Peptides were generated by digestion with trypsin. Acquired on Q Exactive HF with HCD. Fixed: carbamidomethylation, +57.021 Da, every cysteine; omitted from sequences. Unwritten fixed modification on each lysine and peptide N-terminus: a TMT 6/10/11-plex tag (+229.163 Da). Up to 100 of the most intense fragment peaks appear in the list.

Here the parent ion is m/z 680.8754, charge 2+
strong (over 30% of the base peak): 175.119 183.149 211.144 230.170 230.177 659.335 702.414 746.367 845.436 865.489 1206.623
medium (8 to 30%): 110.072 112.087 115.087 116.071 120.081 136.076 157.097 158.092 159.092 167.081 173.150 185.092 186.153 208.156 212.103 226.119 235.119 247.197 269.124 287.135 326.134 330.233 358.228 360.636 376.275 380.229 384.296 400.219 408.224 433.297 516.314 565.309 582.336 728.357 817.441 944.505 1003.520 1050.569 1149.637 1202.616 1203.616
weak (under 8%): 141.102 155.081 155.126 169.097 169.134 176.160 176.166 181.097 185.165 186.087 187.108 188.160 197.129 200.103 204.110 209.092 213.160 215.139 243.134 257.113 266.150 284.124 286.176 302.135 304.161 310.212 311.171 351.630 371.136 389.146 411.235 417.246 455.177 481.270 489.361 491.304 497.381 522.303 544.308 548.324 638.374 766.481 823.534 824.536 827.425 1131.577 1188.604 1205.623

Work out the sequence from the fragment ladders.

Precursor: m/z 680.8754; charge: 2+; neutral mass: 1359.736 Da.

Series: y; read from: C-terminus; start: water plus a proton (19.018):
y1 175.119: +156.101 = R
y2 304.161: +129.042 = E
y3 417.246: +113.085 = L/I
y4 516.314: +99.068 = V
y6 702.414: +186.100 = perhaps S + V (order unknown)
y7 817.441: +115.027 = D
y8 1003.520: +186.079 = W
The gap from the last y ion to the whole peptide (MH+) is 357.22, which corresponds to Q with the terminal +229.16

b series, reading in from the N-terminus, initial value a proton (1.007):
b1 358.228: +357.221 = Q with the terminal +229.16
b2 544.308: +186.080 = W
b3 659.335: +115.027 = D
b4 746.367: +87.032 = S
b5 845.436: +99.069 = V
b6 944.505: +99.069 = V
Beyond the last b ion, up to the whole peptide (MH+, less water): 398.23 = a gap, not read here

Match = QWDSVVLER, mass (calc.) = 1359.735 Da. The steps do not tell L from I, so the letters chosen there are not shown by the ladders.

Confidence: 99%
Fragment ions:
y1	175.119
y2	304.161
y3	417.246
y4	516.314
y6	702.414
y7	817.441
y8	1003.520
b1	358.228
b2	544.308
b3	659.335
b4	746.367
b5	845.436
b6	944.505
y1-NH3	158.092
y2-NH3	287.135
y3-NH3	400.219
b4-H2O	728.357
b5-H2O	827.425
a1	330.233
internal DSV-H2O	284.124
internal SVV	286.176
internal DSV	302.135
internal WDS-H2O	371.136
internal WDS	389.146
immonium R-NH3	112.087
immonium W	159.092
intact tag	230.170